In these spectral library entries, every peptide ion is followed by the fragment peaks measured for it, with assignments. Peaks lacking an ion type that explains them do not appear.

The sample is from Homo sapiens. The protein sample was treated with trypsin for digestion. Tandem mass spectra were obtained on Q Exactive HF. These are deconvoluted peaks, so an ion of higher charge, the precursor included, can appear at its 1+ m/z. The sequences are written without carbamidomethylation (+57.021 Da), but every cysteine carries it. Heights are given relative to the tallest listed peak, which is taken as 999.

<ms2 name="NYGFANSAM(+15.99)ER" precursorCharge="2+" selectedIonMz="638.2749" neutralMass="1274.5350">
<peaks>
  <p mz="102.055" intensity="34" ion="immonium E"/>
  <p mz="120.081" intensity="275" ion="immonium F"/>
  <p mz="136.076" intensity="422" ion="immonium Y"/>
  <p mz="175.119" intensity="146" ion="y(1)"/>
  <p mz="177.102" intensity="55" ion="int. GF-CO"/>
  <p mz="205.097" intensity="57" ion="int. GF"/>
  <p mz="221.092" intensity="30" ion="int. YG"/>
  <p mz="250.118" intensity="999" ion="a(2)"/>
  <p mz="261.087" intensity="98" ion="b(2)-NH3"/>
  <p mz="276.134" intensity="25" ion="int. GFA"/>
  <p mz="278.113" intensity="546" ion="b(2)"/>
  <p mz="304.161" intensity="51" ion="y(2)"/>
  <p mz="317.125" intensity="32" ion="b(3)-H2O"/>
  <p mz="318.109" intensity="61" ion="b(3)-NH3"/>
  <p mz="335.135" intensity="305" ion="b(3)"/>
  <p mz="451.197" intensity="48" ion="y(3)"/>
  <p mz="458.235" intensity="35" ion="y(4)-CH4SO"/>
  <p mz="522.234" intensity="99" ion="y(4)"/>
  <p mz="545.267" intensity="52" ion="y(5)-CH4SO"/>
  <p mz="609.266" intensity="155" ion="y(5)"/>
  <p mz="659.311" intensity="181" ion="y(6)-CH4SO"/>
  <p mz="723.309" intensity="313" ion="y(6)"/>
  <p mz="730.347" intensity="300" ion="y(7)-CH4SO"/>
  <p mz="777.318" intensity="29" ion="y(7)-NH3"/>
  <p mz="794.346" intensity="436" ion="y(7)"/>
  <p mz="877.414" intensity="187" ion="y(8)-CH4SO"/>
  <p mz="934.437" intensity="688" ion="y(9)-CH4SO"/>
  <p mz="941.413" intensity="169" ion="y(8)"/>
  <p mz="998.435" intensity="723" ion="y(9)"/>
</peaks>
</ms2>
Est. probability: 0.99

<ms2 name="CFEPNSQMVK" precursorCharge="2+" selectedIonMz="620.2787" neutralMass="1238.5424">
<peaks>
  <p mz="102.055" intensity="37" ion="immonium E"/>
  <p mz="120.081" intensity="86" ion="immonium F"/>
  <p mz="129.102" intensity="76" ion="y(1)-H2O"/>
  <p mz="130.086" intensity="31" ion="y(1)-NH3"/>
  <p mz="133.043" intensity="126" ion="a(1)"/>
  <p mz="147.113" intensity="77" ion="y(1)"/>
  <p mz="246.181" intensity="17" ion="y(2)"/>
  <p mz="277.118" intensity="25" ion="int. FE"/>
  <p mz="280.111" intensity="999" ion="a(2)"/>
  <p mz="290.095" intensity="26" ion="b(2)-H2O"/>
  <p mz="308.106" intensity="501" ion="b(2)"/>
  <p mz="409.153" intensity="35" ion="a(3)"/>
  <p mz="419.138" intensity="41" ion="b(3)-H2O"/>
  <p mz="437.149" intensity="322" ion="b(3)"/>
  <p mz="558.234" intensity="38" ion="int. PNSQM"/>
  <p mz="657.302" intensity="43" ion="int. PNSQMV"/>
  <p mz="706.355" intensity="46" ion="y(6)"/>
  <p mz="786.381" intensity="23" ion="y(7)-NH3"/>
  <p mz="803.407" intensity="952" ion="y(7)"/>
  <p mz="914.437" intensity="119" ion="y(8)-H2O"/>
  <p mz="932.449" intensity="163" ion="y(8)"/>
</peaks>
</ms2>
Est. probability: 0.99

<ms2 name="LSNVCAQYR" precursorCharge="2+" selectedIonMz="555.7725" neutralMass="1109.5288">
<peaks>
  <p mz="101.071" intensity="29" ion="immonium Q"/>
  <p mz="136.076" intensity="67" ion="immonium Y"/>
  <p mz="173.128" intensity="161" ion="a(2)"/>
  <p mz="175.119" intensity="113" ion="y(1)"/>
  <p mz="183.113" intensity="38" ion="b(2)-H2O"/>
  <p mz="186.124" intensity="175" ion="int. NV-CO"/>
  <p mz="201.123" intensity="134" ion="b(2)"/>
  <p mz="202.082" intensity="103" ion="int. SN"/>
  <p mz="214.119" intensity="37" ion="int. NV"/>
  <p mz="297.155" intensity="72" ion="b(3)-H2O"/>
  <p mz="301.150" intensity="49" ion="int. SNV"/>
  <p mz="315.166" intensity="135" ion="b(3)"/>
  <p mz="338.182" intensity="76" ion="y(2)"/>
  <p mz="360.134" intensity="30" ion="int. CAQ"/>
  <p mz="386.239" intensity="67" ion="a(4)"/>
  <p mz="398.691" intensity="34" ion="y(6)++"/>
  <p mz="414.234" intensity="31" ion="b(4)"/>
  <p mz="466.241" intensity="87" ion="y(3)"/>
  <p mz="537.278" intensity="275" ion="y(4)"/>
  <p mz="680.280" intensity="31" ion="y(5)-NH3"/>
  <p mz="697.308" intensity="999" ion="y(5)"/>
  <p mz="796.377" intensity="283" ion="y(6)"/>
  <p mz="893.393" intensity="44" ion="y(7)-NH3"/>
  <p mz="910.418" intensity="333" ion="y(7)"/>
  <p mz="979.440" intensity="29" ion="y(8)-H2O"/>
  <p mz="980.426" intensity="77" ion="y(8)-NH3"/>
  <p mz="997.451" intensity="349" ion="y(8)"/>
</peaks>
</ms2>
Est. probability: 0.99